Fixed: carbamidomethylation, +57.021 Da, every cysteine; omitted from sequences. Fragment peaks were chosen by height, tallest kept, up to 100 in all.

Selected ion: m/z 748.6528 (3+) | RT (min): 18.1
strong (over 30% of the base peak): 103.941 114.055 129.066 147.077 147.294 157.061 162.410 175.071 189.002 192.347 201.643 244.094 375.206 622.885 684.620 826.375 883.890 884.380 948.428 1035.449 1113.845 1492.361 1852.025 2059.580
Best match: SSSSEDSSSDEEEEQKKPMK (confidence 0.90)
PTMs: none
Molecular formula: C87H142N24O43S
Calculated mass: 2242.9383 Da
Precursor mass error: -0.8 ppm
Share of listed intensity explained: 45%
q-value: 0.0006
Protein: Nucleolar and coiled-body phosphoprotein 1 (NOLC1, Q14978)
Protein positions: 264-283
Protein's organism: Homo sapiens
Ions assigned:
147.077 a2+
157.061 b2-H2O+
175.071 b2+
244.094 b3-H2O+
375.206 y3+
826.375 y14++
883.890 y15++
1035.449 y18++

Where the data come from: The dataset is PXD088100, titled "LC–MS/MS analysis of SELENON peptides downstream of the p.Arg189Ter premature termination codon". The sample derives from Homo sapiens. Experimental condition: strain: HEK293; material: cultured cells; genotype: expressing SELENON R189* nonsense variant (FLAG-tagged); treatment: sodium selenite; dose: 1 µM; extract: whole-cell lysate, gel-separated. The protease used was trypsin. Measured on Q Exactive (HCD).